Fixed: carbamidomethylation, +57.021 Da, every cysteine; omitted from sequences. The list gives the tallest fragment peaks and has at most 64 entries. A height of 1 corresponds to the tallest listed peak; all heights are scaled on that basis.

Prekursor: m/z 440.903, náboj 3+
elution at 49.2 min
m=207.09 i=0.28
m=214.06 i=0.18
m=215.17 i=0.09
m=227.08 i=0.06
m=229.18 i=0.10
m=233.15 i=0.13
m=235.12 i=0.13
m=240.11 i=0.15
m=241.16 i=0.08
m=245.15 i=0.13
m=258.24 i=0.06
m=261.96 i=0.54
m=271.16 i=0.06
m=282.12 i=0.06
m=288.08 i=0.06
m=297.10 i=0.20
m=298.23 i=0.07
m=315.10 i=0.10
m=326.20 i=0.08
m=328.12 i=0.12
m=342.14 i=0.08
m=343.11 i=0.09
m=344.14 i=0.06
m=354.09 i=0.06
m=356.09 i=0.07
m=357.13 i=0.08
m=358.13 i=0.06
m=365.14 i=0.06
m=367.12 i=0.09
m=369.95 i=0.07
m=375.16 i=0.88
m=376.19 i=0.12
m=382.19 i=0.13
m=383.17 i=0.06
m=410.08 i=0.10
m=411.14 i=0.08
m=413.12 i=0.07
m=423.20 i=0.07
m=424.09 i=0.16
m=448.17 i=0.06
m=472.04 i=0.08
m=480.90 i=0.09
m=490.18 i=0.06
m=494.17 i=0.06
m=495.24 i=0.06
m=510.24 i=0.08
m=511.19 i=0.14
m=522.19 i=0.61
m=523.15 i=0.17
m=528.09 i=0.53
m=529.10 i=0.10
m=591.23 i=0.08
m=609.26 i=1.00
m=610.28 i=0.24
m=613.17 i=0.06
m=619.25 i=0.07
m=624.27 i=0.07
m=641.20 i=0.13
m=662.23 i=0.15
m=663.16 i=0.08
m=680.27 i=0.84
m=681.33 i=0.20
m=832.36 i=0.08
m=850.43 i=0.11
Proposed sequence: NVEQGLASFLSR (0.99)
PTMs: none | Chemical formula: C57H93N17O19 | Calculated monoisotopic mass: 1319.6834 Da | Explained intensity: 62% | Bonds covered: 9 of 11 | From protein: Membrane protein NfeD1b (nfeD1, P54465) | Species: Bacillus subtilis
Fragment annotation: 214.06 b2, 261.96 y2, 315.10 a3, 343.11 b3, 375.16 y3, 376.19 y3 M+1, 510.24 b5-18, 522.19 y4, 523.15 y4 M+1, 528.09 b5, 529.10 b5 M+1, 591.23 y5-18, 609.26 y5, 610.28 y5 M+1, 641.20 b6, 662.23 y6-18, 663.16 y6-18 M+1, 680.27 y6, 681.33 y6 M+1, 832.36 y8-18, 850.43 y8

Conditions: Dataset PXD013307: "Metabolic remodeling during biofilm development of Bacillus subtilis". This sample is of Bacillus subtilis subsp. subtilis NCIB 3610 = ATCC 6051 = DSM 10 origin. Experimental condition: strain: NCIB 3610; material: pellicle biofilm cells; time: 32 h. The peptides result from digestion with trypsin. The data were collected using HCD fragmentation. The fragment scans are low resolution (about ±0.5 m/z).